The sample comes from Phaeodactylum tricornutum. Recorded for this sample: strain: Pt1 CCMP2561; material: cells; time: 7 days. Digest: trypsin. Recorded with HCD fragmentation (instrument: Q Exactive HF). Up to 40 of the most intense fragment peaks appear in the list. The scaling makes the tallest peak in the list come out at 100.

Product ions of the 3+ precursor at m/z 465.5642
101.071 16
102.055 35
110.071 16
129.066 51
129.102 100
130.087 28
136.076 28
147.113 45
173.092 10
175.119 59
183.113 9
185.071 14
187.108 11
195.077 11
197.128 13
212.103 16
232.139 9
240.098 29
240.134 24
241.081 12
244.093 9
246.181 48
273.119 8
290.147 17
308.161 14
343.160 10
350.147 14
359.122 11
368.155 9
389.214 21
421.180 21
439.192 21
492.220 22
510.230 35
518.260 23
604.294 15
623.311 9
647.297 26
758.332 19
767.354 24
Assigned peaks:
147.113  y1
246.181  y2
604.294  y5
767.354  y6
129.102  y1-H2O
130.087  y1-NH3
240.098  b2-H2O
241.081  b2-NH3
102.055  a1
343.160  QDV internal
359.122  DQD internal
101.071  immonium Q
136.076  immonium Y
Top candidate: EQIEKYDQDVK (confidence 0.90)
PTMs: none; Elemental formula: C60H95N15O23; Matched intensity: 44%; Backbone bonds with an ion: 4 of 10; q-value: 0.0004; Protein: ATP synthase subunit alpha, chloroplastic (atpA, A0T0F1); Location: 15-25; Protein's organism: Phaeodactylum tricornutum; Observed mass: 1393.671 Da; Residues the ladder does not order: E1-K5, D7-D9